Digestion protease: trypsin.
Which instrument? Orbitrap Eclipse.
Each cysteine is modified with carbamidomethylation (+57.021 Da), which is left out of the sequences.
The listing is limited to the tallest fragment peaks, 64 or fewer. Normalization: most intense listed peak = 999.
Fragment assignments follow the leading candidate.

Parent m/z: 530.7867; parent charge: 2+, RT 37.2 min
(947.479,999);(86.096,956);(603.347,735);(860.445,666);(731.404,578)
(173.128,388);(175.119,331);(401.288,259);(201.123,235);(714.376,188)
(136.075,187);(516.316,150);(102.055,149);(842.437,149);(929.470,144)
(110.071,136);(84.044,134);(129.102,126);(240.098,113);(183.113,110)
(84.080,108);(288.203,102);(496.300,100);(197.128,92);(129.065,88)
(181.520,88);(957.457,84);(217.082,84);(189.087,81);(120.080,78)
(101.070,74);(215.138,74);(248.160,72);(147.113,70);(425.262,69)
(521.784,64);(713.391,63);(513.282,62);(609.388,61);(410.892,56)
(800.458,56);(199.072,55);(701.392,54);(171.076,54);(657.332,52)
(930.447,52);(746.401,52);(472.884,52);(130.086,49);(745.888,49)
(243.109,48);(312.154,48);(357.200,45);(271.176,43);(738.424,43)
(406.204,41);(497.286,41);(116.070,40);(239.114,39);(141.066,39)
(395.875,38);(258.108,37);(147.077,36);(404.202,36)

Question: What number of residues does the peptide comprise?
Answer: Its length is 9 residues.

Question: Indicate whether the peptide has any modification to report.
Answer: No, nothing to report.

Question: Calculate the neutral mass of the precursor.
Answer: The expression (m/z − 1.00728) × 2 evaluates to 1059.559 Da.

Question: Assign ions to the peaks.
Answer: 175.119 -> y1 | 288.203 -> y2 | 401.288 -> y3 | 516.316 -> y4 | 603.347 -> y5 | 731.404 -> y6 | 860.445 -> y7 | 947.479 -> y8 | 201.123 -> b2 | 271.176 -> y2-NH3 | 713.391 -> y6-H2O | 714.376 -> y6-NH3 | 357.200 -> y6-H2O++ | 842.437 -> y7-H2O | 929.470 -> y8-H2O | 930.447 -> y8-NH3 | 183.113 -> b2-H2O | 312.154 -> b3-H2O | 173.128 -> a2 | 521.784 -> p-H2O++ | 189.087 -> internal SE-CO | 199.072 -> internal SE-H2O | 217.082 -> internal SE | 240.098 -> internal EQ-H2O | 258.108 -> internal EQ | 84.044 -> E-H2O immonium | 86.096 -> L/I immonium | 101.070 -> Q immonium | 102.055 -> E immonium

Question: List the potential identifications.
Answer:
#1 LSEQSDLLR (confidence 0.99)